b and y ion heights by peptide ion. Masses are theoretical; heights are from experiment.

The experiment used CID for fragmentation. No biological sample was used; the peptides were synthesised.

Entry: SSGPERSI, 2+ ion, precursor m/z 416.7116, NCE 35
132.102, 2 y1
175.071, 18 b2
219.134, 3 y2
232.093, 2 b3
301.169, 22 y5²⁺
329.680, 100 y6²⁺
351.164, 3 b7²⁺
373.196, 10 y7²⁺
375.235, 7 y3
458.188, 2 b5
504.278, 3 y4
601.330, 20 y5
614.289, 4 b6
658.352, 56 y6
701.321, 5 b7

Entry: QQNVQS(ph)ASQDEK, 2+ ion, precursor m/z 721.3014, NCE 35
257.124, 2 b2
276.155, 27 y2
371.167, 3 b3
391.182, 24 y3
470.236, 10 b4
519.241, 31 y4
536.221, 12 y9²⁺
593.243, 19 y10²⁺
598.294, 19 b5
606.273, 100 y5
657.272, 13 y11²⁺
677.310, 39 y6
836.330, 4 b7
844.308, 80 y7
923.362, 3 b8
972.367, 29 y8
1051.420, 7 b9
1071.435, 16 y9
1166.447, 9 b10
1185.478, 18 y10
1295.490, 5 b11

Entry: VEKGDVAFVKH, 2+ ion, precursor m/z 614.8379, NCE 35
229.118, 3 b2
284.172, 6 y2
301.176, 2 y5²⁺
314.669, 1 b6²⁺
357.213, 9 b3
383.240, 6 y3
408.224, 3 y7²⁺
414.235, 2 b4
473.256, 2 b9²⁺
500.782, 52 y9²⁺
529.262, 100 b5
530.309, 27 y4
537.303, 3 b10²⁺
565.304, 15 y10²⁺
601.346, 11 y5
628.330, 7 b6
699.367, 10 b7
700.414, 20 y6
815.441, 7 y7
846.436, 20 b8
872.462, 32 y8
945.504, 37 b9
1000.557, 7 y9
1073.599, 66 b10

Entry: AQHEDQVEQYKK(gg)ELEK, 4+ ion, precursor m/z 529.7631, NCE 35
200.103, 3 b2
233.606, 1 b4²⁺
276.155, 1 y2
291.119, 12 b5²⁺
337.162, 10 b3
355.149, 12 b6²⁺
389.239, 5 y3
404.683, 13 b7²⁺
436.898, 3 y9³⁺
444.761, 4 y6²⁺
452.877, 2 b11³⁺
466.204, 4 b4
469.204, 6 b8²⁺
469.921, 24 y10³⁺
512.607, 12 y11³⁺
518.282, 8 y4
550.949, 4 y12³⁺
576.604, 3 b13³⁺
581.231, 31 b5
590.322, 38 y8²⁺
593.964, 1 y13³⁺
614.765, 5 b10²⁺
639.650, 37 y14³⁺
654.843, 100 y9²⁺
657.313, 4 b15³⁺
678.813, 2 b11²⁺
682.336, 4 y15³⁺
704.378, 85 y10²⁺
709.290, 32 b6
760.420, 6 y5
768.407, 8 y11²⁺
799.882, 1 b12²⁺
808.358, 9 b7
825.920, 2 y12²⁺
888.515, 1 y6
937.401, 1 b8

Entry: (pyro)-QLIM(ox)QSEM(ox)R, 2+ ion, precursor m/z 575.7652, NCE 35
175.119, 4 y1
225.123, 1 b2
322.154, 26 y2
338.207, 19 b3
407.165, 100 y6²⁺
451.197, 19 y3
463.707, 66 y7²⁺
485.243, 57 b4
520.249, 5 y8²⁺
538.229, 60 y4
613.301, 26 b5
666.288, 62 y5
700.333, 19 b6
813.323, 32 y6
829.376, 2 b7
976.411, 5 b8

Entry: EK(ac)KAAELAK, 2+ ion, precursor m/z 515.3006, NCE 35
147.113, 2 y1
218.150, 10 y2
285.666, 2 b5²⁺
300.155, 18 b2
331.234, 30 y3
365.727, 9 y7²⁺
428.250, 5 b3
442.248, 15 b8²⁺
450.779, 100 y8²⁺
460.277, 13 y4
499.287, 6 b4
531.314, 18 y5
570.325, 2 b5
602.351, 47 y6
699.367, 11 b6
730.446, 60 y7
812.451, 3 b7
883.488, 16 b8
900.551, 2 y8

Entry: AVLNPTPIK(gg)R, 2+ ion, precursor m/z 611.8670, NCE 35
284.197, 7 b3
364.724, 2 y5²⁺
398.240, 19 b4
413.251, 40 y6²⁺
417.257, 3 y2
470.272, 42 y7²⁺
495.293, 2 b5
524.811, 1 b9²⁺
526.814, 43 y8²⁺
576.348, 2 y9²⁺
596.340, 7 b6
627.394, 22 y4
728.441, 6 y5
825.494, 100 y6
939.537, 16 y7
1048.615, 5 b9
1052.621, 2 y8

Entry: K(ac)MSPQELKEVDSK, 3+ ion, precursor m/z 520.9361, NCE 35
234.145, 43 y2
302.153, 15 b2
349.172, 1 y3
389.185, 10 b3
409.735, 6 y7²⁺
448.240, 2 y4
557.284, 6 b9²⁺
577.283, 5 y5
586.812, 10 y10²⁺
606.818, 4 b10²⁺
614.297, 3 b5
630.328, 68 y11²⁺
664.332, 100 b11²⁺
695.848, 11 y12²⁺
705.378, 3 y6
707.848, 1 b12²⁺
743.339, 6 b6
856.423, 7 b7
984.518, 1 b8

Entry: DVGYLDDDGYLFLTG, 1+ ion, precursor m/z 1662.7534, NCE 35
548.271, 3 b5
663.298, 5 b6
770.408, 4 y7
778.325, 11 b7
885.435, 2 y8
893.352, 6 b8
950.374, 5 b9
1000.462, 4 y9
1113.437, 41 b10
1115.489, 3 y10
1226.521, 55 b11
1228.573, 7 y11
1373.590, 100 b12
1391.637, 3 y12
1448.658, 13 y13
1486.674, 98 b13
1587.721, 81 b14

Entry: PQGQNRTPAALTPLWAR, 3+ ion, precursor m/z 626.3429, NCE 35
226.119, 8 b2
246.156, 1 y2
283.140, 2 b3
321.690, 10 y5²⁺
341.175, 3 b6²⁺
372.214, 4 y6²⁺
391.699, 4 b7²⁺
411.199, 3 b4
428.756, 1 y7²⁺
432.235, 7 y3
440.225, 3 b8²⁺
464.274, 2 y8²⁺
475.744, 8 b9²⁺
499.793, 2 y9²⁺
511.262, 23 b10²⁺
525.242, 3 b5
545.319, 13 y4
548.319, 5 y10²⁺
567.804, 33 b11²⁺
598.843, 23 y11²⁺
618.328, 23 b12²⁺
642.372, 70 y5
666.855, 4 b13²⁺
676.893, 3 y12²⁺
681.343, 6 b6
723.397, 7 b14²⁺
733.915, 8 y13²⁺
743.420, 28 y6
782.390, 12 b7
797.944, 7 y14²⁺
816.436, 4 b15²⁺
826.455, 100 y15²⁺
851.955, 5 b16²⁺
856.504, 14 y7
879.443, 1 b8
890.484, 19 y16²⁺
927.541, 7 y8
950.480, 2 b9
998.578, 2 y9
1021.517, 4 b10
1095.631, 4 y10
1134.601, 3 b11
1235.649, 2 b12

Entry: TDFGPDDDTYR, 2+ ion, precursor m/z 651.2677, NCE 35
217.082, 4 b2
338.182, 3 y2
364.150, 8 b3
392.659, 2 y6²⁺
421.172, 8 b4
439.230, 4 y3
441.185, 14 y7²⁺
469.696, 3 y8²⁺
518.225, 2 b5
543.230, 100 y9²⁺
554.257, 4 y4
600.744, 3 y10²⁺
633.251, 33 b6
669.284, 5 y5
748.278, 2 b7
784.311, 2 y6
863.305, 3 b8
881.364, 35 y7
938.385, 36 y8
964.353, 2 b9
1085.453, 10 y9
1127.416, 2 b10